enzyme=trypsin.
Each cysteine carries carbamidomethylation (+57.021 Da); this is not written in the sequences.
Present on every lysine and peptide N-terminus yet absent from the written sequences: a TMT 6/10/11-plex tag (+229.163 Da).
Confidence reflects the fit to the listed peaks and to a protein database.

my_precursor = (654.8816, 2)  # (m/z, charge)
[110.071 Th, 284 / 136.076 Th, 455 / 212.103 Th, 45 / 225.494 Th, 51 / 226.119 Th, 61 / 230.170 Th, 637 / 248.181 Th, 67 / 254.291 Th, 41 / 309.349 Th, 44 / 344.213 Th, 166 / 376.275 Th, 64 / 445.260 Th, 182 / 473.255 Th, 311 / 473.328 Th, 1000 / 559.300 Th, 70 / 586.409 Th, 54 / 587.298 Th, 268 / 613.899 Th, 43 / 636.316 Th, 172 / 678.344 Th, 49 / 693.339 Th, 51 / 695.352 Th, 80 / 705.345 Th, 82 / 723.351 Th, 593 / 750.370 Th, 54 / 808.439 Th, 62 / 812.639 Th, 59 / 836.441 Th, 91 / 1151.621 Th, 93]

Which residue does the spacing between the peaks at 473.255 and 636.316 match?
Gap 163.061: tyrosine (Y), residue mass 163.063.

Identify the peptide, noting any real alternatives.
NEYSIPK 99%

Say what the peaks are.
* 136.076 = Imm-Y
* 230.170 = cleaved tag
* 344.213 = b1
* 376.275 = y1
* 445.260 = a2
* 473.255 = b2
* 473.328 = y2
* 586.409 = y3
* 636.316 = b3
* 695.352 = a4
* 705.345 = b4-H2O
* 723.351 = b4
* 808.439 = a5
* 836.441 = b5

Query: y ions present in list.
y1, y2 and y3.

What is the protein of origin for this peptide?
Serine/threonine-protein kinase PLK1 (PLK1, P53350), residues 266 to 272.